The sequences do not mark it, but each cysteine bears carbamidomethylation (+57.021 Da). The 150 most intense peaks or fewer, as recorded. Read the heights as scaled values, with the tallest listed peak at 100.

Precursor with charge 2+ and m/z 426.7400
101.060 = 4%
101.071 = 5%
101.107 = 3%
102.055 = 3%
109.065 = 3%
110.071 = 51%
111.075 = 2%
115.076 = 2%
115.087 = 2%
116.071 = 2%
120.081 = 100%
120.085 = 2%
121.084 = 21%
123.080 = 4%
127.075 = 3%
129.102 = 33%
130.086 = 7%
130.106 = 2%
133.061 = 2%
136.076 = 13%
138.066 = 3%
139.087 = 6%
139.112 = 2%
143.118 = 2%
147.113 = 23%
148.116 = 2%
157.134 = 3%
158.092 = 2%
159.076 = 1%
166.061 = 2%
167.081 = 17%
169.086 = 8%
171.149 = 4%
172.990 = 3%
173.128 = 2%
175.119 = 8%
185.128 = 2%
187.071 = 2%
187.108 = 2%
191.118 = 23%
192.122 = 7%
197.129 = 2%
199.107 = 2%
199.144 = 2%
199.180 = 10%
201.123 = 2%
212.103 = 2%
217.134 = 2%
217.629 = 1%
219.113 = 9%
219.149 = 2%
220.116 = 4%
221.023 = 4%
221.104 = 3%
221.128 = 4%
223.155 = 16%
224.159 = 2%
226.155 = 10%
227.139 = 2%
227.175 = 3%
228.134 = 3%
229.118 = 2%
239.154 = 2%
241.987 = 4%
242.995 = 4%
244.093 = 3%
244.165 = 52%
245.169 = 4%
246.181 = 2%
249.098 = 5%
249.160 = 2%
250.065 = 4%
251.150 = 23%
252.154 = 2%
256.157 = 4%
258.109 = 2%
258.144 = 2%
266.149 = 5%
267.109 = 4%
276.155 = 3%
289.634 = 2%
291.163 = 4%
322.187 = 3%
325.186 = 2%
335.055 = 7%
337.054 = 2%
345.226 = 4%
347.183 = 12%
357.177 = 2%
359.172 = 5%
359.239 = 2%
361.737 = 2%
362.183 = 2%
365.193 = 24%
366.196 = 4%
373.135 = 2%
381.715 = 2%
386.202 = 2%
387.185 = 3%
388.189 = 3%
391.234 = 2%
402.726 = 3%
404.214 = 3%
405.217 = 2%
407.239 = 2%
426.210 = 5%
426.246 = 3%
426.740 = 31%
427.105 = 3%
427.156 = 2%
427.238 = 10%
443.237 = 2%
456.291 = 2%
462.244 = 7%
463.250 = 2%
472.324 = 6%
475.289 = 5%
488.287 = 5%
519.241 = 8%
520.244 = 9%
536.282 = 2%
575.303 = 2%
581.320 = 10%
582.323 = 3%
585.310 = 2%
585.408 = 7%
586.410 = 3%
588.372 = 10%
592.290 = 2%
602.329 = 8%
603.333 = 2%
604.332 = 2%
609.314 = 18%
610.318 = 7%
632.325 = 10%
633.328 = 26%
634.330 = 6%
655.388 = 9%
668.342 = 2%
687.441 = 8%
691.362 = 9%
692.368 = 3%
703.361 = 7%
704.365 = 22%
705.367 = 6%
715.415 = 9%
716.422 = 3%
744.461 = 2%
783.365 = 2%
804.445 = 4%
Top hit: HLNPFPK (confidence 99%)
Mods: none; Calculated monoisotopic mass: 851.4654 Da; Mass error: +0.1 ppm; Organism: Streptomyces albidoflavus
Peak labels: 147.11: y1, 244.17: y2, 391.23: y3, 488.29: y4, 602.33: y5, 715.42: y6, 251.15: b2, 365.19: b3, 462.24: b4, 609.31: b5, 129.10: y1-H2O, 130.09: y1-NH3, 226.16: y2-H2O, 227.14: y2-NH3, 347.18: b3-H2O, 592.29: b5-NH3, 223.16: a2, 581.32: a5, 426.74: parent(2+), 212.10: internal NP, 228.13: internal LN, 325.19: internal LNP, 359.17: internal NPF, 101.11: immonium K, 110.07: immonium H, 120.08: immonium F, 111.08: immonium H 13C, 121.08: immonium F 13C, 130.11: y1-H2O 13C, 148.12: y1 13C, 224.16: a2 13C, 245.17: y2 13C, 252.15: b2 13C, 366.20: b3 13C, 427.24: parent(2+) 13C, 463.25: b4 13C, 582.32: a5 13C, 603.33: y5 13C, 610.32: b5 13C, 716.42: y6 13C

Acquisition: The peptides come from proteins digested with trypsin. MS/MS on Orbitrap Exploris 480, fragmentation by HCD.